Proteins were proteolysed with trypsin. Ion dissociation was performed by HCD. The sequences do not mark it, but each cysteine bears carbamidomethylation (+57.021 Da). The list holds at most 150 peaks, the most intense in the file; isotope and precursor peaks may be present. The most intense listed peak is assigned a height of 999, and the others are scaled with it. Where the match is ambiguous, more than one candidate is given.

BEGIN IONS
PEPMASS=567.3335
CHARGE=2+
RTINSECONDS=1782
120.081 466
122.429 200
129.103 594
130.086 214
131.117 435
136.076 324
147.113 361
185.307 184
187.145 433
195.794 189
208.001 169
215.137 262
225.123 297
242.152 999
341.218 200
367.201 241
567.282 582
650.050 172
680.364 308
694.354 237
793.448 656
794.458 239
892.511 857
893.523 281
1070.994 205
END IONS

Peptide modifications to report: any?
No.

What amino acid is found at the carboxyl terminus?
Lysine [K].

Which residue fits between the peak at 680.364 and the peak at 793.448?
The gap amounts to 113.084; the matching residue is leucine or isoleucine (L/I) at residue mass 113.084.

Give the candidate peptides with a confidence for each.
#1 LQVLIAEGYK (0.99)

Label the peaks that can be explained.
- 129.10: y1-H2O
- 130.09: y1-NH3
- 136.08: immonium Y
- 147.11: y1
- 225.12: b2-NH3
- 242.15: b2
- 341.22: b3
- 367.20: y3
- 680.36: y6
- 793.45: y7
- 794.46: y7 isotope
- 892.51: y8

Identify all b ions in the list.
b2 and b3.

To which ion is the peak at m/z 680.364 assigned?
The signal at m/z 680.364 is annotated y6: the last 6 residues (IAEGYK), charge 1+.

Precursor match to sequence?
The calculated m/z is 567.3319, so the error is +2.9 ppm.

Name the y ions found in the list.
y1, y3, y6, y7 and y8.